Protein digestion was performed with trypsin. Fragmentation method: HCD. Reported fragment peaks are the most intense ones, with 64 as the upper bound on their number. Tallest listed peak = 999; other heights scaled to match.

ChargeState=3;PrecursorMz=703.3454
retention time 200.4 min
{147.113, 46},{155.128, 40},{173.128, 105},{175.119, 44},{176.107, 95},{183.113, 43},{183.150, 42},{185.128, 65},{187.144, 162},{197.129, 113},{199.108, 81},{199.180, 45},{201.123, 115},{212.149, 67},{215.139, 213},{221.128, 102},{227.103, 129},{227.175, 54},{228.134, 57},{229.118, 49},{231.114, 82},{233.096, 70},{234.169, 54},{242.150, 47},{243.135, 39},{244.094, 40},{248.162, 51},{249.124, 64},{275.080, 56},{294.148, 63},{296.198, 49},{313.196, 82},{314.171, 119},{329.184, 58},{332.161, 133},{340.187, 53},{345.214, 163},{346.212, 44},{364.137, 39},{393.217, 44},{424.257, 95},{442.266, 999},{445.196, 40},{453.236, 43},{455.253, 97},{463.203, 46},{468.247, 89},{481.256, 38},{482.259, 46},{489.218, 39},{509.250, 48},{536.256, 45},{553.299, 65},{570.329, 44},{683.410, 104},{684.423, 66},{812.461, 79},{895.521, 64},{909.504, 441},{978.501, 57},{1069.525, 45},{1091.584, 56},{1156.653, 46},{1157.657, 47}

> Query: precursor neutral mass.
Result 2107.014 Da; calc: (m/z − 1.00728) × 3.

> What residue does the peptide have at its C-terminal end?
Lysine (K).

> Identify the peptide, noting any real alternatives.
FTTMMVTLNC(+57.02)PELQPPTK [very strong]

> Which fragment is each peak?
147.11 y1, 248.16 y2, 345.21 y3, 442.27 y4, 570.33 y5, 683.41 y6, 909.50 y8, 455.25 y8(2+), 249.12 b2, 424.26 y4-H2O, 553.30 y5-NH3, 231.11 b2-H2O, 332.16 b3-H2O, 463.20 b4-H2O, 221.13 a2, 173.13 int VT-CO, 183.11 int VT-H2O, 187.14 int TL-CO, 197.13 int TL-H2O, 199.11 int PT, 201.12 int VT, 215.14 int TL, 227.10 int PE, 228.13 int LN, 233.10 int TM, 242.15 int LQ, 243.14 int EL, 275.08 int NC(+57.02), 329.18 int TLN, 340.19 int PEL, 364.14 int TMM, 468.25 int PELQ

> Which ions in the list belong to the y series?
y1, y2, y3, y4, y5, y6 and y8.